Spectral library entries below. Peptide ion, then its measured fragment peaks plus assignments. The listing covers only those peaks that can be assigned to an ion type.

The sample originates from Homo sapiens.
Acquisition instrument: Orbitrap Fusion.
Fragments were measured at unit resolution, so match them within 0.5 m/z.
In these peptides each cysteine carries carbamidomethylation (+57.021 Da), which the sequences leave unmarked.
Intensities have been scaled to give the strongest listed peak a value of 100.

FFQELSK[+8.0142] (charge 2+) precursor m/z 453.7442
137.17	61	y1-H2O
155.05	43	y1
224.16	26	y2-H2O
242.09	65	y2
267.13	100	a2
295.11	13	b2
355.20	53	y3
405.17	46	b3-H2O
466.28	17	y4-H2O
484.28	28	y4
594.29	27	y5-H2O
595.28	57	y5-NH3
596.21	12	y5-NH3 M+1
612.34	30	y5
613.35	8	y5 M+1
759.41	36	y6
760.34	12	y6 M+1
Posterior probability: 0.99

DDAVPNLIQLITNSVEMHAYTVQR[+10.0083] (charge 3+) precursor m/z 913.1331
185.10	11	y1
203.07	8	a2
231.03	62	b2
274.03	19	a3
302.05	100	b3
373.23	6	a4
401.14	8	b4
513.32	12	y4
676.33	16	y5
747.43	20	y6
748.40	8	y6 M+1
773.49	19	y13++
779.87	10	y20+++
830.08	16	y14++
884.44	23	y7
885.42	10	y7 M+1
886.58	19	y15++
950.62	27	y16++
1007.32	21	y17++
1015.45	20	y8
1016.46	10	y8 M+1
1144.50	27	y9
1145.50	15	y9 M+1
1169.30	44	y20++
1243.58	11	y10
1244.58	7	y10 M+1
1330.58	17	y11
1331.64	12	y11 M+1
1444.56	16	y12
1445.60	12	y12 M+1
1545.65	41	y13
1546.66	34	y13 M+1
1658.71	23	y14
1659.69	16	y14 M+1
1771.75	9	y15
1772.70	9	y15 M+1
1899.81	7	y16
1900.72	9	y16 M+1
Posterior probability: 0.99

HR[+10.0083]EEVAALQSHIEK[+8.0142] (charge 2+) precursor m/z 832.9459
155.03	14	y1
304.16	15	b2
397.21	24	y3
402.16	15	b7++
522.75	19	b9++
566.41	32	b10++
621.01	100	y5
633.27	16	a5
634.96	67	b11++
661.32	17	b5
704.40	18	a6
732.43	19	b6
756.04	67	b13++
803.34	19	b7
916.44	26	b8
1044.51	42	b9
1045.47	18	b9 M+1
1103.54	18	y10
1113.52	42	b10-H2O
1131.50	45	b10
1132.49	30	b10 M+1
1268.57	25	b11
1269.59	15	b11 M+1
Posterior probability: 0.99

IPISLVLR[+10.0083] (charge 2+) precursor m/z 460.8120
183.15	59	a2
185.11	14	y1
211.09	22	b2
280.17	8	y2-H2O
296.20	2	a3
298.15	10	y2
379.24	3	y3-H2O
393.27	3	b4-H2O
397.25	5	y3
398.17	2	y3 M+1
404.34	20	y7++
411.19	3	b4
510.36	11	y4
511.33	2	y4 M+1
579.40	3	y5-H2O
597.37	100	y5
598.42	23	y5 M+1
692.44	3	y6-H2O
710.47	48	y6
711.46	16	y6 M+1
789.56	2	y7-H2O
807.50	29	y7
808.52	10	y7 M+1
Posterior probability: 0.99